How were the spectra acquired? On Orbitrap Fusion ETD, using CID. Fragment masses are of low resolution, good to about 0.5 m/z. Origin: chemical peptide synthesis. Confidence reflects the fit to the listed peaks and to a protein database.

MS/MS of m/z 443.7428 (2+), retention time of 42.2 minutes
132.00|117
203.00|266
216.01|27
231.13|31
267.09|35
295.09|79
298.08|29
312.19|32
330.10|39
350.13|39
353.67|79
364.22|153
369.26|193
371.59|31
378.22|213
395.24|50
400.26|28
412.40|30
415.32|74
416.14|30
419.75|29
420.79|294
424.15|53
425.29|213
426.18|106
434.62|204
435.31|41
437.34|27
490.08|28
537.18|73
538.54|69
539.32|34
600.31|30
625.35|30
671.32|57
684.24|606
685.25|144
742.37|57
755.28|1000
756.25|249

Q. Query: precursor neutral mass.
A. It is 885.471 Da, since (m/z − 1.00728) × 2 gives that value.

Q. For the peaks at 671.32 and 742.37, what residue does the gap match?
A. A gap of 71.05 fits alanine (A), residue mass 71.04.

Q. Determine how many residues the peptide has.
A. The peptide has 9 residues.

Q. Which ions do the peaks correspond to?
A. y1 132.00, y2 203.00, b3 216.01, y3 350.13, b8-H2O++ 369.26, y7++ 371.59, b8++ 378.22, y8++ 400.26, b5 424.15, precursor-H2O++ 434.62, b6 537.18, y5 600.31, y6 671.32, b7 684.24, b7 isotope 685.25, y7 742.37, b8 755.28, b8 isotope 756.25

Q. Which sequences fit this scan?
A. SGAAHLFAL - 99%

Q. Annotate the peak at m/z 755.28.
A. For m/z 755.28, the assignment is b8: the first 8 residues (SGAAHLFA), charge 1+.

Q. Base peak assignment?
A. The identity of the m/z 755.28 peak is b8: the first 8 residues (SGAAHLFA), charge 1+.